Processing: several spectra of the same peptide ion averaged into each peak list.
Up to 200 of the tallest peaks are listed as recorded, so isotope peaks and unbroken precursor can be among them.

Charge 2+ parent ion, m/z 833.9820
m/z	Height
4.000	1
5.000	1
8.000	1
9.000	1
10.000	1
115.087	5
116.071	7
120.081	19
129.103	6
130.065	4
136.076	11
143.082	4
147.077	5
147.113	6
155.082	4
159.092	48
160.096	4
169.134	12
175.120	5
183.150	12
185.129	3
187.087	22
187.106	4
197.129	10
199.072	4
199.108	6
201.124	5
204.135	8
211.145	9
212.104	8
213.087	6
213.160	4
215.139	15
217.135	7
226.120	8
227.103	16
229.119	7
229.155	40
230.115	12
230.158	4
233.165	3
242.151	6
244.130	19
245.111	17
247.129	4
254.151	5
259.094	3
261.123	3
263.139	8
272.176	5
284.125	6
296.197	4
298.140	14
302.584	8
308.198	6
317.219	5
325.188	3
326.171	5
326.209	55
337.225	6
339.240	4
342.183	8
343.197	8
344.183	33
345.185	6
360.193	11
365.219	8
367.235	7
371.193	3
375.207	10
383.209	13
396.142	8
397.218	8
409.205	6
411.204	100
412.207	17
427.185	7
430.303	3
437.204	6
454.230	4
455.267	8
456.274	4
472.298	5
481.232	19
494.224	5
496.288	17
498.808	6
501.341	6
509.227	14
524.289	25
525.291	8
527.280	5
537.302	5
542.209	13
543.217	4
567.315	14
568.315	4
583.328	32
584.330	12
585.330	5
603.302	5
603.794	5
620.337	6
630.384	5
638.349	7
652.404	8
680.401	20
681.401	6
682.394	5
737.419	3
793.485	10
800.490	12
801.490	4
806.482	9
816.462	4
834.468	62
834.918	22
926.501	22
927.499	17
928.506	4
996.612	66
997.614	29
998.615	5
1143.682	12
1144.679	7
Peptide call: E[Glu->pyro-Glu]LWLFPVGIEALIGK - 0.99
Mods: cyclisation to pyroglutamate on E1; Molecular formula: C83H127N17O19; Intensity explained: 35%; Cleavages seen: 10 of 14; From protein: Ribosomal RNA small subunit methyltransferase F (rsmF, P76273); Location: 363-377
Matched peaks: imm F (120.081), y1-H2O (129.103), y1 (147.113), imm W (159.092), imm W M+1 (160.096), y2-NH3 (187.106), a2 (197.129), y2 (204.135), internal-PVG (254.151), y3 (317.219), internal-PVGI (367.235), internal-GIEA (371.193), a3 (383.209), b3 (411.204), b3 M+1 (412.207), y4 (430.303), a4 (496.288), y10++ (498.808), y5 (501.341), b4 (524.289), b4 M+1 (525.291), internal-PVGIEA (567.315), internal-PVGIEA M+1 (568.315), y6 (630.384), y8 (800.490), y8 M+1 (801.490), y10 (996.612), y10 M+1 (997.614), y10 M+2 (998.615), y11 (1143.682), y11 M+1 (1144.679)

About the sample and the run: In terms of species, the sample is from Escherichia coli. Frag. method: HCD.